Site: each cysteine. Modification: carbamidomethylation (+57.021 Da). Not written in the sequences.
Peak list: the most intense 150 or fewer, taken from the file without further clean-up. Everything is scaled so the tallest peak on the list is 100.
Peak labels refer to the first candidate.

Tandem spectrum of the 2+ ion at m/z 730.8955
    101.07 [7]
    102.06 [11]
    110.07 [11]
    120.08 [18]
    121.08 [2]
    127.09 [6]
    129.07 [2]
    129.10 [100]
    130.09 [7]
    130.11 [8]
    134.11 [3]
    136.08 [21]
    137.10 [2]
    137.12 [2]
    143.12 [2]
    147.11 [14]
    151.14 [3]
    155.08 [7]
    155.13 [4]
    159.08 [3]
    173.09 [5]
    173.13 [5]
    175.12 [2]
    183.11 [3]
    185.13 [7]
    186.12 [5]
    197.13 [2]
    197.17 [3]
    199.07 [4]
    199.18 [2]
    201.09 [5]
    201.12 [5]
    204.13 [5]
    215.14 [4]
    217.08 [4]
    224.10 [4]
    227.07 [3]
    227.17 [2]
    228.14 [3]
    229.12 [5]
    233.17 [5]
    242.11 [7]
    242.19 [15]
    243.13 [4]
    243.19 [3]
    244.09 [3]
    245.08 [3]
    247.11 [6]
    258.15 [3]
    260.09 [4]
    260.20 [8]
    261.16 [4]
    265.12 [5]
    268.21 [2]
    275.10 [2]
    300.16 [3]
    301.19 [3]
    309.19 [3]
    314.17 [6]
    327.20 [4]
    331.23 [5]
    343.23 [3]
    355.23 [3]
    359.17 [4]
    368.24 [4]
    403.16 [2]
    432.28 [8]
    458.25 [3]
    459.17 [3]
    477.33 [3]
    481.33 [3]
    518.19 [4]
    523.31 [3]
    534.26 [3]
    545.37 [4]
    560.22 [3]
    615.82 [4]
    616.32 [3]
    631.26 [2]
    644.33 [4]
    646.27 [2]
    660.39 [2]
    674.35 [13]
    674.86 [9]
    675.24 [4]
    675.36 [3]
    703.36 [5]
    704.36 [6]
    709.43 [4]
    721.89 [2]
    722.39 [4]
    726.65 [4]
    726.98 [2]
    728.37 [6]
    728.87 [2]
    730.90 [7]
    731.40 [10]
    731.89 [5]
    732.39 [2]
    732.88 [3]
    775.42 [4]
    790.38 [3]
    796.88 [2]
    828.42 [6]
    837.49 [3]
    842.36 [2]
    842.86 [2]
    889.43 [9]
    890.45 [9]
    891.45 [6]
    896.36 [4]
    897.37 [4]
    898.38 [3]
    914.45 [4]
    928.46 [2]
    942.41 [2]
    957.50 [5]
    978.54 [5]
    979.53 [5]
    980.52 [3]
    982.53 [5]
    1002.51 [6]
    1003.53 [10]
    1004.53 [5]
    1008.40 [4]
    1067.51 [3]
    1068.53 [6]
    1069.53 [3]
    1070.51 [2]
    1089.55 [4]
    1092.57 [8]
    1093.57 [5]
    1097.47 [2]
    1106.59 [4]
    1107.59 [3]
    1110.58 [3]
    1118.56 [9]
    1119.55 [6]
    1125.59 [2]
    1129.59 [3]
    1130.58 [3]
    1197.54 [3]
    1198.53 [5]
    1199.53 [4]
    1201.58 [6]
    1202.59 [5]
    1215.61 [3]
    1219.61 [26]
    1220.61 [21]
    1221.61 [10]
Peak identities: y1 (147.11); y2 (260.20); y3 (331.23); y4 (432.28); y5 (545.37); y6 (660.39); y7 (775.42); y8 (890.45); y9 (1003.53); y10 (1118.56); y11 (1219.61); y12^2 (674.35); b2 (242.19); b3 (343.23); b4 (458.25); b11 (1201.58); y1-18 (129.10); y1-17 (130.09); precursor-18^2 (721.89); precursor-17^2 (722.39); precursor^2 (730.90); internal-DLDD (459.17); y1-18 iso1 (130.11); b2 iso1 (243.19); y12^2 iso1 (674.86); y12^2 iso2 (675.36); precursor^2 iso1 (731.40); y8 iso1 (891.45); y9 iso1 (1004.53); y10 iso1 (1119.55); b11 iso1 (1202.59); y11 iso1 (1220.61); y11 iso2 (1221.61)
Leading candidate: IKTDLDDDITALK - 99%
Chemical formula: C63H109N15O24
Error: -0.4 ppm
Share of listed intensity explained: 42%
Cleavages seen: 12 of 12
Protein: Parafibromin (CDC73, Q6P1J9)

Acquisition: organism=Homo sapiens. Sample conditions: material: cultured cells; method: SILAC triplex (light, medium, heavy), Q Exactive HCD DDA; mixed cell types: embryonic stem cells, embryonic stem cell-derived MSC, bone marrow-derived MSC; extract: chromatin-bound protein fraction; fraction: 1. Which fragmentation method? HCD.